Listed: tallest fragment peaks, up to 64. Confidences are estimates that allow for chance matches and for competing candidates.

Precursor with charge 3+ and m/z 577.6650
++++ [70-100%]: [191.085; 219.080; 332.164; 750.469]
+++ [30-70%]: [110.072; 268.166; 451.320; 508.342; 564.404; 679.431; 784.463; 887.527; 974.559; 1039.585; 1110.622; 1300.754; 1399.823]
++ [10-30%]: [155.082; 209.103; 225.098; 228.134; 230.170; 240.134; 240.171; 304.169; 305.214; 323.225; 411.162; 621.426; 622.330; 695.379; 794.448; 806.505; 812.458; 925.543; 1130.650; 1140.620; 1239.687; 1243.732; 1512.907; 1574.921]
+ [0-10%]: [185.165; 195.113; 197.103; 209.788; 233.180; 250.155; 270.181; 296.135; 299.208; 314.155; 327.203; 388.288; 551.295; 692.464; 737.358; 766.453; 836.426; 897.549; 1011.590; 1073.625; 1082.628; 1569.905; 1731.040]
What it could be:
- M(+15.99)ALVGLGVSHADLK(+304.21) 99%
Elemental formula: C70[13C]7H132N18[15N]2O22S; Theoretical neutral mass: 1729.9721 Da; Bond coverage: 12 of 13; Source protein: Cytochrome b-c1 complex subunit 2, mitochondrial (LOC103062051, A0A9F5IWR1); Residues: 219-232; Precursor neutral mass: 1729.973 Da; Residues the ladder does not order: M1-A2
Ion assignments: imm(H) (110.072), b2-CH4SO+ (155.082), a2+ (191.085), int. SH-CO (197.103), int. HA (209.103), b2+ (219.080), int. SH (225.098), int. GLG (228.134), b3-CH4SO+ (268.166), int. LVG (270.181), int. SHA (296.135), a3+ (304.169), whole tag (305.214), b3-H2O+ (314.155), int. VGLG (327.203), b3+ (332.164), int. SHAD (411.162), y1+ (451.320), y2+ (564.404), y3+ (679.431), y4+ (750.469), y5+ (887.527), y6+ (974.559), y7+ (1073.625), y8+ (1130.650), y9+ (1243.732), y10+ (1300.754), y11+ (1399.823), y12+ (1512.907)

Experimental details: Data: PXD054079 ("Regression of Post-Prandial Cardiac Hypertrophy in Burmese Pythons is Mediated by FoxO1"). Source organism: Python bivittatus. Recorded for this sample: material: heart ventricle tissue; mixed: pooled feeding timepoints (TMT multiplex). Proteins were cut into peptides with trypsin. The measurements were made on Q Exactive HF-X. Peaks come from MaxQuant's processed lists, in which most multiply charged fragments are given as 1+.